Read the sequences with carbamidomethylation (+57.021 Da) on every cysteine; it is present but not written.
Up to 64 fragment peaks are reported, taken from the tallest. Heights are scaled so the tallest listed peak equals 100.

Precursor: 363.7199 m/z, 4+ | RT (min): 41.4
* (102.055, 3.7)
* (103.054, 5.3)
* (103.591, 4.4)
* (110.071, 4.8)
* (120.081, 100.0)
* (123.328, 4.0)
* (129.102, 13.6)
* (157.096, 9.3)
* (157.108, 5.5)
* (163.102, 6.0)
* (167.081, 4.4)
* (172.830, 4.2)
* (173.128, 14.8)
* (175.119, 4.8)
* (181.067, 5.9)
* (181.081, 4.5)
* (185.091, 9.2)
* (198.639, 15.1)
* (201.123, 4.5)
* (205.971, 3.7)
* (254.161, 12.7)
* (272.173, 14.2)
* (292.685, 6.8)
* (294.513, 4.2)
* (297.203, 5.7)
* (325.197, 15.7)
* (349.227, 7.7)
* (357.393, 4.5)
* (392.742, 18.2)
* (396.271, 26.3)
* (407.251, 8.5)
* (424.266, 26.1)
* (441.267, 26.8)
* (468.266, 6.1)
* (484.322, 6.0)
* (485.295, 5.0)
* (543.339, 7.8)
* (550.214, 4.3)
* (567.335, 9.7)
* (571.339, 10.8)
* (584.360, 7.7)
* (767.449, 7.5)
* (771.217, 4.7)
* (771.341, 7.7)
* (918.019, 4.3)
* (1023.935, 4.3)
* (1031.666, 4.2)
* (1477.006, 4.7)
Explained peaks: 120.081: immonium F | 129.102: int. VG-CO | 157.096: int. VG | 157.108: y1-H2O | 163.102: b3++ | 167.081: int. PS-H2O | 173.128: int. SI-CO | 175.119: y1 | 185.091: int. PS | 201.123: int. SI | 254.161: b2 | 272.173: y2 | 292.685: y5++ | 294.513: y8+++ | 297.203: a3 | 325.197: b3 | 349.227: y6++ | 392.742: y7++ | 396.271: a4 | 424.266: b4 | 441.267: y8++ | 468.266: y4-NH3 | 485.295: y4 | 543.339: a5 | 567.335: y5-NH3 | 571.339: b5 | 584.360: y5 | 767.449: y7-NH3
Best match: PRAVFPSIVGRPR
Certainty: very strong
Next best: nothing close
Modifications: none
Chemical formula: C66H110N22O15
Theoretical neutral mass: 1450.8521 Da
Mass error: -1.1 ppm
Explained intensity: 78%
Bond coverage: 10 of 12
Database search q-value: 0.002
Precursor neutral mass: 1450.850 Da
Cleavage: one end was not made by the enzyme

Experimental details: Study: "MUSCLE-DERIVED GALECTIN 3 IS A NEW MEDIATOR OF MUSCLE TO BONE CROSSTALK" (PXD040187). Material from Mus musculus was analysed. Proteins were proteolysed with trypsin. MS used: Q Exactive.